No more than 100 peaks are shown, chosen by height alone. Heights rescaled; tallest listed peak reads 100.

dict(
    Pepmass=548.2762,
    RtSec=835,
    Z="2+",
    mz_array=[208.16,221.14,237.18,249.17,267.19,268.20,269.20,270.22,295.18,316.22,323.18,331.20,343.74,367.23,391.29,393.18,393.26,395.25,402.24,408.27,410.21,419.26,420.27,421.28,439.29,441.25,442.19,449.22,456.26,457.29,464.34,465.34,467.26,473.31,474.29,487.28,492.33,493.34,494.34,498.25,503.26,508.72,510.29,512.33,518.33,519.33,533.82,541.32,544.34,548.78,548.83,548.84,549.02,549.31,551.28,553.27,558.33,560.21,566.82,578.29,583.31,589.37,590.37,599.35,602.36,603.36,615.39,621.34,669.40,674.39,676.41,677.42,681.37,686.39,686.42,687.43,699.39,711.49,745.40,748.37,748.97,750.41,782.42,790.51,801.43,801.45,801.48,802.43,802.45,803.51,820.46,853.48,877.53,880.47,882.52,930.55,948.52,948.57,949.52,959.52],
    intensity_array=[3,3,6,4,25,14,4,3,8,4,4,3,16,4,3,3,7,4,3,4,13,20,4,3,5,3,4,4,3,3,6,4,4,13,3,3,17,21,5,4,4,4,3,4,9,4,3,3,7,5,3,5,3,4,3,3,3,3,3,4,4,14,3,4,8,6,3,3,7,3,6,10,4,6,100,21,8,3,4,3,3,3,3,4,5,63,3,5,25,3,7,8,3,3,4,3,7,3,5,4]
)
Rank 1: FFDPAVNGTK, probability 0.99
Mods: none
Formula: C51H74N12O15
Calculated mass: 1094.5397 Da
Share of listed intensity explained: 46%
Bond coverage: 6 of 9
Protein match: Peptidyl-prolyl cis-trans isomerase C, mitochondrial (CPR3, P25719)
Specificity: one end was not made by the enzyme
Residues the ladder does not order: N7-K10
Peak assignments: a2 = 267.19 | b2 = 295.18 | y7²⁺ = 343.74 | y4-NH3 = 402.24 | b3 = 410.21 | y4 = 419.26 | y4+i = 420.27 | y5 = 518.33 | y5+i = 519.33 | b5 = 578.29 | y6 = 589.37 | y6+i = 590.37 | y7-NH3 = 669.40 | b6 = 677.42 | y7 = 686.42 | y7+i = 687.43 | y8 = 801.45 | y9-H2O = 930.55 | y9 = 948.52

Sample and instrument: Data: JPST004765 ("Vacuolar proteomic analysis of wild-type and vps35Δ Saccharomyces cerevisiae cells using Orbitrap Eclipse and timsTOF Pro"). This sample is of Saccharomyces cerevisiae origin. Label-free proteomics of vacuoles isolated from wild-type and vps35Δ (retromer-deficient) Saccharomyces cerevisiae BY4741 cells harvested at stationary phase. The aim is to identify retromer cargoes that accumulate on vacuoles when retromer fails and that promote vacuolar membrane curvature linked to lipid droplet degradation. Enzyme: trypsin. MS2 resolution: low (0.5 m/z tolerance).